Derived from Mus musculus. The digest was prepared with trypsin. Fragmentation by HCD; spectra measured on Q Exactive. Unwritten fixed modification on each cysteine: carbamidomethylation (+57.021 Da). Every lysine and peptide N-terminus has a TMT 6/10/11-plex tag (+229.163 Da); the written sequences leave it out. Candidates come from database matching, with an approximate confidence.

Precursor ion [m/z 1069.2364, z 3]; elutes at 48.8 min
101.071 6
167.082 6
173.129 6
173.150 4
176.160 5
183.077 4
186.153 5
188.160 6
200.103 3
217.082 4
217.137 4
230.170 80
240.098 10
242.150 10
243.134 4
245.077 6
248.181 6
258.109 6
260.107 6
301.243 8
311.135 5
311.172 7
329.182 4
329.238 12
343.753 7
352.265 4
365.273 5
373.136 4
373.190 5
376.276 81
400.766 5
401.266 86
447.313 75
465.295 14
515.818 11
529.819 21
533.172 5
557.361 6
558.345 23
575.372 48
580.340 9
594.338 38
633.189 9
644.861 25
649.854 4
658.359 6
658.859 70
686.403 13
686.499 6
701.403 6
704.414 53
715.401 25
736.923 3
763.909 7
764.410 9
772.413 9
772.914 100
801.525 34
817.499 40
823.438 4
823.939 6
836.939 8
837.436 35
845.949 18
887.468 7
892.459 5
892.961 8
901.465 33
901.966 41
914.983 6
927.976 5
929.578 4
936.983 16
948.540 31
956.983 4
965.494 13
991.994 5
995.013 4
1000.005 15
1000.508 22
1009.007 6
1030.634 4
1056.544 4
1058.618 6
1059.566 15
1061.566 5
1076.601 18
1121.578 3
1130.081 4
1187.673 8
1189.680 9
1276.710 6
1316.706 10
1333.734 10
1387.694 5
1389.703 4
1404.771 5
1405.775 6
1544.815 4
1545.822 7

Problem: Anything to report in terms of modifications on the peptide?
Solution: No, none to report.

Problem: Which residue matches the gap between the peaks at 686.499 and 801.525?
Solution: The observed gap, 115.026, agrees with the residue mass of aspartate (D), 115.027.

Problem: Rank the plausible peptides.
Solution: VKDQEEELDEQAGSIQMLEQAK - secure, 99%

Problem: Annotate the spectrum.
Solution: 376.276 (y1); 447.313 (y2); 575.372 (y3); 704.414 (y4); 817.499 (y5); 948.540 (y6); 1076.601 (y7); 1189.680 (y8); 1276.710 (y9); 1333.734 (y10); 1404.771 (y11); 329.238 (b1); 686.499 (b2); 343.753 (b2++); 801.525 (b3); 401.266 (b3++); 929.578 (b4); 465.295 (b4++); 1058.618 (b5); 529.819 (b5++); 1187.673 (b6); 594.338 (b6++); 1316.706 (b7); 658.859 (b7++); 715.401 (b8++); 1544.815 (b9); 772.914 (b9++); 837.436 (b10++); 901.465 (b11++); 936.983 (b12++); 965.494 (b13++); 1009.007 (b14++); 557.361 (y3-H2O); 558.345 (y3-NH3); 686.403 (y4-H2O); 1059.566 (y7-NH3); 658.359 (y10-H2O++); 649.854 (b7-H2O++); 763.909 (b9-H2O++); 892.459 (b11-H2O++); 927.976 (b12-H2O++); 956.983 (b13-NH3++); 1000.005 (b14-H2O++); 1056.544 (b15-H2O++); 301.243 (a1); 1030.634 (a5); 200.103 (int. QA); 217.082 (int. DE-CO); 240.098 (int. QE-H2O); 242.150 (int. IQ); 243.134 (int. EL); 245.077 (int. DE); 258.109 (int. QE); 260.107 (int. QM); 311.172 (int. SIQ-H2O); 329.182 (int. SIQ); 373.136 (int. DQE); 373.190 (int. IQM); 101.071 (imm. Q); 230.170 (tag ion); 764.410 (b9-H2O++ isotope); 892.961 (b11-H2O++ isotope); 901.966 (b11++ isotope); 1000.508 (b14-H2O++ isotope); 1405.775 (y11 isotope)

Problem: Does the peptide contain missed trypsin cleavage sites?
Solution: No cut occurred after K2, so the count is 1.

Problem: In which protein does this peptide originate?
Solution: Unconventional myosin-XVIIIa (Myo18a, Q9JMH9), residues 1547 to 1568.